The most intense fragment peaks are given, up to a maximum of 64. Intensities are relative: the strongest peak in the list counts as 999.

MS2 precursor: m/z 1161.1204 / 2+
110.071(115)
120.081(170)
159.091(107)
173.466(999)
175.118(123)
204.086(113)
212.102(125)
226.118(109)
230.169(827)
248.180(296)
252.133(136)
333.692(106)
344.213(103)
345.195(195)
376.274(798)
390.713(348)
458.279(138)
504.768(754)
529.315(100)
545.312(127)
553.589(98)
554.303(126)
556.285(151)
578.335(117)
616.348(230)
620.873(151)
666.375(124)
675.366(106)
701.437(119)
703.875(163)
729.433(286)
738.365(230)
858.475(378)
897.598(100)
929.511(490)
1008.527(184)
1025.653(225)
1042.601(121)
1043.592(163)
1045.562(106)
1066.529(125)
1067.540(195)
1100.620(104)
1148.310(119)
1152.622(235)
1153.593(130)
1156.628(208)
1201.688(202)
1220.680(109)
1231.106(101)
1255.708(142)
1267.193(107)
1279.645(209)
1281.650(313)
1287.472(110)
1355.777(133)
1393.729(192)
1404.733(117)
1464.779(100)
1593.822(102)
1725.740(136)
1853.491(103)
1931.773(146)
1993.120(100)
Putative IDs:
- (+229.16)-DLSALEALGGVTNIC(+57.02)SDK(+229.16) | 0.99
Mods: a TMT 6/10/11-plex tag on the N-terminus, carbamidomethylation on C15 and a TMT 6/10/11-plex tag on K18 | Formula: C93[13C]8H171N23[15N]2O34S | Calculated monoisotopic mass: 2320.2350 Da | Backbone bonds with an ion: 13 of 17 | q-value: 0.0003 | Taxon: Chaetomium thermophilum | Observed mass: 2320.226 Da
Fragment matches: tag ion at 230.169, b1+ at 345.195, y1+ at 376.274, b2+ at 458.279, b3+ at 545.312, y3+ at 578.335, b4+ at 616.348, a5+ at 701.437, b5+ at 729.433, y4+ at 738.365, b6+ at 858.475, b7+ at 929.511, b8+ at 1042.601, y7+ at 1066.529, b10+ at 1156.628, b11+ at 1255.708, y10+ at 1279.645

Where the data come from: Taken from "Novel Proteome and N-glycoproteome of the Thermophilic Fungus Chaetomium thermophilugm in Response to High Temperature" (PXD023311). The sample under study is from Thermochaetoides thermophila. The study asks how the thermophilic fungus Chaetomium thermophilum adapts to high temperature. Mycelia grown for 3 days at the minimum, optimum and maximum growth temperatures (30, 50 and 55 °C) were compared by TMT-labelled quantitative proteomics and HILIC-enriched N-glycoproteomics. The sample: strain: CGMCC 3.17990; material: mycelium; medium: CCM medium; time: 3 days growth; temperature: 30, 50 and 55 °C mixed in one TMT set; fraction: 4. Digested with trypsin. Instrument: Q Exactive Plus, HCD.